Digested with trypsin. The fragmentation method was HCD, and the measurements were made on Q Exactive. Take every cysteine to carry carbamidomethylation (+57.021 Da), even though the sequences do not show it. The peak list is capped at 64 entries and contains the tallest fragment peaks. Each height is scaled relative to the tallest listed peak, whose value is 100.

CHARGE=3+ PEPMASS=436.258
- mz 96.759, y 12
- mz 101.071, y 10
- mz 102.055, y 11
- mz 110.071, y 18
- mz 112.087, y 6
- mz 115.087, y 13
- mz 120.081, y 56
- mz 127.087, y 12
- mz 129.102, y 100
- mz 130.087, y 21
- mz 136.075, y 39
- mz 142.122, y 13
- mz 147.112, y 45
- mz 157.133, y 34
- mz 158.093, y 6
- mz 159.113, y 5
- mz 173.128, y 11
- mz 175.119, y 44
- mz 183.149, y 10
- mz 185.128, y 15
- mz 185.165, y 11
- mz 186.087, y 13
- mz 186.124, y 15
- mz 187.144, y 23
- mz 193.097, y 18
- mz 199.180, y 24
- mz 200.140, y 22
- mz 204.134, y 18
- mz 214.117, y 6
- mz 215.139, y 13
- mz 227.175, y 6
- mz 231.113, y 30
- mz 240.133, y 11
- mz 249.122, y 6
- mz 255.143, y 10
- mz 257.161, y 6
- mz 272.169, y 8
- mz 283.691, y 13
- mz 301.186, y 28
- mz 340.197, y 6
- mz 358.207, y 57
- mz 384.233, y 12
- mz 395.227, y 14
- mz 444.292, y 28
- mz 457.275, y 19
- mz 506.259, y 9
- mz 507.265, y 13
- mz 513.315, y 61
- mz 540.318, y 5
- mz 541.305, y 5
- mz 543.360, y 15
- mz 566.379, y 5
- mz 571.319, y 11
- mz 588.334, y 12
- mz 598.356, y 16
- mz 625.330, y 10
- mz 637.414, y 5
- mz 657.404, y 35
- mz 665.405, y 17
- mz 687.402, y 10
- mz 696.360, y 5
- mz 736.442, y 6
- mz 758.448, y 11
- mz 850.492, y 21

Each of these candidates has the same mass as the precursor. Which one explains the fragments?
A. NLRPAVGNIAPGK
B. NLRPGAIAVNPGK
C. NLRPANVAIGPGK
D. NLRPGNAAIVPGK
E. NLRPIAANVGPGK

E, peptide NLRPIAANVGPGK. Per candidate, the matched b and y ions number 5 for A, 5 for B, 6 for C, 5 for D and 11 for E.

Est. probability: 0.99
Peak identities: 112.09 is immonium R-NH3, 129.10 is y1-H2O, 130.09 is y1-NH3, 147.11 is y1, 186.12 is y2-H2O, 200.14 is a2, 204.13 is y2, 301.19 is y3, 340.20 is y4-H2O, 358.21 is y4, 384.23 is b3, 457.28 is y5, 540.32 is y11(2+), 571.32 is y6, 625.33 is y7-NH3, 637.41 is a6, 665.41 is b6, 696.36 is y8-NH3, 736.44 is b7, 850.49 is b8
Probably co-isolated: LTNVAVVR (2+, m/z 436.27): 175.12 is y1, 215.14 is b2, 444.29 is y4, 543.36 is y5, 598.36 is b6, 657.40 is y6, 758.45 is y7